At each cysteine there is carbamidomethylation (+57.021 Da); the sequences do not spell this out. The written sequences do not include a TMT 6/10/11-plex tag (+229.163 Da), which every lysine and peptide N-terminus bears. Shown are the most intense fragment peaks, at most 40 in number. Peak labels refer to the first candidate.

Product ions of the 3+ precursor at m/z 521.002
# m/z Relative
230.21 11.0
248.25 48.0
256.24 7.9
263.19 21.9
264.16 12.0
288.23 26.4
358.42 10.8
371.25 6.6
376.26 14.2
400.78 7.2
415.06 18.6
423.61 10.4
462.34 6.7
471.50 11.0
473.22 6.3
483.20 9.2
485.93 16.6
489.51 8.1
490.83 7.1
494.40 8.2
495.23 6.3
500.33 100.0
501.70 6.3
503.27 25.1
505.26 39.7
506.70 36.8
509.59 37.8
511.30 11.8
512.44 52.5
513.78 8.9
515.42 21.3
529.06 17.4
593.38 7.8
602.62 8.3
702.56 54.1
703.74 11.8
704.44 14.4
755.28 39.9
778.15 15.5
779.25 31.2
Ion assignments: y2 505.26, b3^2+ or y5-H2O^2+ 415.06, b5^2+ 529.06, y1 376.26, b4^2+ 471.50, y5^2+ 423.61, y6^2+ 602.62, b4-H2O^2+ 462.34
Sequence: QKIIDEK (probable)
Molecular formula: C62[13C]12H128N13[15N]3O19 | Monoisotopic mass: 1559.9855 Da | Matched intensity: 15% | Backbone bonds with an ion: 5 of 6 | From protein: Probable ATP-dependent RNA helicase DDX60 (DDX60, Q8IY21) | Position in protein: 1183-1189 | Order not fixed by the main ion series: none

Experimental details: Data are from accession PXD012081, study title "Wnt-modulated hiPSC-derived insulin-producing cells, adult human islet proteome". The specimen is from Homo sapiens. Recorded for this sample: run type: fraction series; material: hiPSC-derived pancreatic endocrine cells and adult pancreatic islets (mixed in TMT pool); extract: basic pH reversed-phase peptide fraction. The protease here was trypsin. Precursors were fragmented using CID; instrument: Orbitrap Fusion. Fragments were measured at unit resolution, so match them within 0.5 m/z.